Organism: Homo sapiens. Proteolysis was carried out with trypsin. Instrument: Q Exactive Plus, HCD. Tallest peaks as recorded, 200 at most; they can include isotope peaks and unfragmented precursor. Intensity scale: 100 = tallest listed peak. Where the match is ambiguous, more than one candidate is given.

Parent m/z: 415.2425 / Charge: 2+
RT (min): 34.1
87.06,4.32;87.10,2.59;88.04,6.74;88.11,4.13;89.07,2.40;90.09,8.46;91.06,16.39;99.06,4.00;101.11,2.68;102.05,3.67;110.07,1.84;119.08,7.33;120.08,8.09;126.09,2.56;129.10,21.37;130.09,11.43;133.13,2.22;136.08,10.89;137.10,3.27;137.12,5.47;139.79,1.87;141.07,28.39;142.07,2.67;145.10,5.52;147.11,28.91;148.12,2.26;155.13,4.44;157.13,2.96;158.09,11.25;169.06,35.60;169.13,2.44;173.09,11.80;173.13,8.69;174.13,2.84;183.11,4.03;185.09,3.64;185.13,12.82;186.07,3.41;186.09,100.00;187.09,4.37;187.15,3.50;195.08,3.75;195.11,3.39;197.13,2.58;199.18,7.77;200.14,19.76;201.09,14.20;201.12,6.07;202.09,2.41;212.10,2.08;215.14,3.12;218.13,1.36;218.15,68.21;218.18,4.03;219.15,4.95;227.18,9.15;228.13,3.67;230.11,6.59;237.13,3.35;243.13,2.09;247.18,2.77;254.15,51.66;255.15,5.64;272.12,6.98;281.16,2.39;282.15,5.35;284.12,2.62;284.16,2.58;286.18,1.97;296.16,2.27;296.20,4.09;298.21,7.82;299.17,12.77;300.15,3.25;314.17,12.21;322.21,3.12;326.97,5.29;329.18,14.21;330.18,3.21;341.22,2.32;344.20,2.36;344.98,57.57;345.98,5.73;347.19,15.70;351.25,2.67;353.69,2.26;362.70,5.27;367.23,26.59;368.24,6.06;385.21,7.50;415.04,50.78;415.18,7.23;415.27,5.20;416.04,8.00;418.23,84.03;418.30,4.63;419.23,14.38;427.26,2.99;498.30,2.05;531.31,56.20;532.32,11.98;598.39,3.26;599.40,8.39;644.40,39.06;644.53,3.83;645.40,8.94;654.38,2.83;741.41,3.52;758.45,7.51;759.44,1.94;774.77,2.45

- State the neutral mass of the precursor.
  By the relation M = (m/z − 1.00728) × 2, M is 828.470 Da.

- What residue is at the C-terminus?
  The residue is lysine (K).

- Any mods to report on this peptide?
  None to report.

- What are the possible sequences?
  #1 SPVKAEAK (probable)

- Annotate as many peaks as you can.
  m/z 147.11: y1+
m/z 218.15: y2+
m/z 347.19: y3+
m/z 418.23: y4+
m/z 185.09: b2+
m/z 284.16: b3+
m/z 129.10: y1-H2O+
m/z 130.09: y1-NH3+
m/z 200.14: y2-H2O+
m/z 201.12: y2-NH3+
m/z 329.18: y3-H2O+
m/z 272.12: internal AEA
m/z 101.11: imm(K)
m/z 102.05: imm(E)
m/z 148.12: y1+ M+1
m/z 219.15: y2+ M+1
m/z 330.18: y3-H2O+ M+1
m/z 419.23: y4+ M+1

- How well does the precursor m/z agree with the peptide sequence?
  The calculated m/z is 415.2425, so the error is -0.1 ppm.

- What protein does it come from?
  Neurofilament heavy polypeptide (NEFH, P12036), residues 668 to 675.